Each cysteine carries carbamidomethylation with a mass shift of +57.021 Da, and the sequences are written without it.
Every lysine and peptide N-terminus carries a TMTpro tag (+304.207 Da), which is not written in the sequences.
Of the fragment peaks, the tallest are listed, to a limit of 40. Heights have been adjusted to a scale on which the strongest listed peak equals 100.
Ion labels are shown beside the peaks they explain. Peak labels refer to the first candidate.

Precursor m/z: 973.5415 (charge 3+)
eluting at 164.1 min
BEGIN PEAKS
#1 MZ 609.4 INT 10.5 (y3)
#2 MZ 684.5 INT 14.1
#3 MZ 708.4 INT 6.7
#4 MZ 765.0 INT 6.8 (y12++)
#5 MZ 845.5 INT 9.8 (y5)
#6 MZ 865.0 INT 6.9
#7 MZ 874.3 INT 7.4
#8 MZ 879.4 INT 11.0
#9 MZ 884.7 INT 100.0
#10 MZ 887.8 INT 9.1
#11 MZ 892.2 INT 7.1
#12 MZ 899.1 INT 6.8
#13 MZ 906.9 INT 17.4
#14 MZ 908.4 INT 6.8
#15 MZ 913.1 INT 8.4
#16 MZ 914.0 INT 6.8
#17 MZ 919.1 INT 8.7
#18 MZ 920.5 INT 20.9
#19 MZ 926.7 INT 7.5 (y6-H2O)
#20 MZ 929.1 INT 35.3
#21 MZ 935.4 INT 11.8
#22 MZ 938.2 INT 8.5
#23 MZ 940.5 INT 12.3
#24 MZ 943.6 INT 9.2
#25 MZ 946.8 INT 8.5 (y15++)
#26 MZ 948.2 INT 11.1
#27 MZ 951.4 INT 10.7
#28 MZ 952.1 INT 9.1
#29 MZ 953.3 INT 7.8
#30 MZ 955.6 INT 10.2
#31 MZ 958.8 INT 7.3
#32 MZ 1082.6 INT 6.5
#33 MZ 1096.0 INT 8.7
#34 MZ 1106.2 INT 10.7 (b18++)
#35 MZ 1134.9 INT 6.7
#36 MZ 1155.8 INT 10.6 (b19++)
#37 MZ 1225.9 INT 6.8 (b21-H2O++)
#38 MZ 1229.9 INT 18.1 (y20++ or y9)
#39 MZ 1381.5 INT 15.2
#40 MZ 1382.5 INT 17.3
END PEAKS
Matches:
1. GVPQIEVTFDIDAN[+0.9840]GIVHVSAK 40%
Neutral mass: 2917.603 Da

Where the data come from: The sample was prepared from Homo sapiens. Recorded for this sample: strain: HEK293A; material: cells; extract: streptavidin pulldown of biotinylated proteins; multiplexed conditions: Galphaq(Q209L)-TurboID, Galphaq(wild type)-TurboID, TurboID-CaaX control. The protease used was trypsin. Setup: Orbitrap Fusion, CID. Fragment tolerance: 0.5 m/z.